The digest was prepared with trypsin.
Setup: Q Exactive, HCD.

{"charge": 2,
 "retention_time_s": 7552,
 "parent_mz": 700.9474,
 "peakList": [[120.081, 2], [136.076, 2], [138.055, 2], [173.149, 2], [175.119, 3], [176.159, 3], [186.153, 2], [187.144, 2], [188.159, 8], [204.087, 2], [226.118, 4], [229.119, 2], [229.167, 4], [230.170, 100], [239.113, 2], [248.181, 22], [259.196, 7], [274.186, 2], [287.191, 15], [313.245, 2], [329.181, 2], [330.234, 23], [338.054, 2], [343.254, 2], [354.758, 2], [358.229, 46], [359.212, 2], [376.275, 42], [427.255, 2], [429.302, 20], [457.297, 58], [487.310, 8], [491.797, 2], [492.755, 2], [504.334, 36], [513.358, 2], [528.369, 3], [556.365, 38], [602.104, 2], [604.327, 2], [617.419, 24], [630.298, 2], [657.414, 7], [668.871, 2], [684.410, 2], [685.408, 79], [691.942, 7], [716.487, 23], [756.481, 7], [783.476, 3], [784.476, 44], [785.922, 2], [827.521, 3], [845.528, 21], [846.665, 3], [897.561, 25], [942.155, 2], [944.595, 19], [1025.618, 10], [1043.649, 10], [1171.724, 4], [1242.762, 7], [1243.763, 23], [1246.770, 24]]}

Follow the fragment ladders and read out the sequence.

The precursor appears at m/z 700.9474 with charge 2+; its neutral mass is 1399.880 Da.

y ions in order from the C-terminus, measured from water plus a proton (19.018):
y1 376.275: +357.257 = K(+229.16)
y2 504.334: +128.059 = Q
y3 617.419: +113.085 = L/I
y4 716.487: +99.068 = V
y5 845.528: +129.041 = E
y6 944.595: +99.067 = V
From the final y ion to the whole peptide (MH+): 456.29 = perhaps A + R, or L/I + N, or Q + V, after taking off the terminal +229.16 (order unknown)

b ions read from the N-terminal end; the starting point is a proton (1.007):
b1 287.191: +286.184 = G with the terminal +229.16
b2 358.229: +71.038 = A
b3 457.297: +99.068 = V
b4 556.365: +99.068 = V
b5 685.408: +129.043 = E
b6 784.476: +99.068 = V
b7 897.561: +113.085 = L/I
b8 1025.618: +128.057 = Q
Gap from the last b ion to MH+ - H2O: 357.26 = K(+229.16)

Record: peptide (+229.16)-GAVVEVIQK(+229.16), matched; mass 1399.880 Da, calculated. The ladders do not distinguish L from I.

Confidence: 99%
Marked peaks: internal VE at 229.119, tag ion at 230.170, a1 at 259.196, b1 at 287.191, a2 at 330.234, b2 at 358.229, y1 at 376.275, internal VVEV at 427.255, a3 at 429.302, b3 at 457.297, y2-NH3 at 487.310, y2 at 504.334, a4 at 528.369, b4 at 556.365, y3 at 617.419, a5 at 657.414, b5 at 685.408, prec-H2O++ at 691.942, y4 at 716.487, a6 at 756.481, b6 at 784.476, y5-H2O at 827.521, y5 at 845.528, b7 at 897.561, y6 at 944.595, b8 at 1025.618